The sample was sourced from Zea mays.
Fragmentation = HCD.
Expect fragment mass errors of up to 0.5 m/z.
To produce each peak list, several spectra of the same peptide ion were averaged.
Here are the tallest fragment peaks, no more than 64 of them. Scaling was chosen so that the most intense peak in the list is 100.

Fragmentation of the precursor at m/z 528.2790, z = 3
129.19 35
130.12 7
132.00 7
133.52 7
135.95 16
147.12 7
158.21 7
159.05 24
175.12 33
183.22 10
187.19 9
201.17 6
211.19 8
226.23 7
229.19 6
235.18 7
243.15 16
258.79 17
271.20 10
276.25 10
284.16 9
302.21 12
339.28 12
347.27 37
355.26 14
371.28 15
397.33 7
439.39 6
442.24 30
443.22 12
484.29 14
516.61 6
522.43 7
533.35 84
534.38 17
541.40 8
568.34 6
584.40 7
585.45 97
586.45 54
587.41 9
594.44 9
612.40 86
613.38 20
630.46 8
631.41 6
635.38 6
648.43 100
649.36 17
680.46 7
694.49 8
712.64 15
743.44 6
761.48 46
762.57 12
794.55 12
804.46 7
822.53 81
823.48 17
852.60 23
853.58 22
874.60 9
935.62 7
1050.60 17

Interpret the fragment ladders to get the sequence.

Given a precursor m/z of 528.2790 and a charge of 3+, the neutral mass equals 1581.815 Da.

y series, read from the C-terminus, starting from water plus a proton (19.018):
y1 175.12: +156.10 = R
y2 276.25: +101.13 = T
y3 347.27: +71.02 = A
y4 533.35: +186.08 = W
y5 648.43: +115.08 = D
y6 761.48: +113.05 = L/I
y7 874.60: +113.12 = L/I
How far from the last y ion to MH+? 708.22 = residues not identified by this step

b series (read from the N-terminus; start 1.007, a proton):
b2 226.23: +225.22 = a gap that fits K/Q + P (order open)
b? 541.40: +315.17 = a gap that fits E + W (order open)
b? 612.40: +71.00 = A
b? 822.53: +210.13 = a gap that fits L/I + P (order open)
b? 935.62: +113.09 = L/I
b? 1050.60: +114.98 = D

Between the cleavages of b 612.40 and y 874.60, by the precursor mass: 96.83 = P

What the steps support is <gap 225.22><gap 315.17>APLLDWATR; they leave the rest open. L stands for leucine or isoleucine, which have the same mass.

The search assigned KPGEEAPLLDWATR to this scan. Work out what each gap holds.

225.22: KP, 225.148 by calculation
315.17: GEE, 315.107 by calculation
Peptide mass: 1581.815 Da (calculated).

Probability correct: 0.99
Peak assignments:
mz,ion
175.12,y1
276.25,y2
347.27,y3
533.35,y4
648.43,y5
761.48,y6
874.60,y7
226.23,b2
541.40,b5
271.20,b5²⁺
612.40,b6
355.26,b7²⁺
822.53,b8
935.62,b9
1050.60,b10
158.21,y1-NH3
630.46,y5-H2O
743.44,y6-H2O
594.44,b6-H2O
804.46,b8-H2O
584.40,a6
159.05,imm. W
534.38,y4 13C
613.38,b6 13C
649.36,y5 13C
762.57,y6 13C
823.48,b8 13C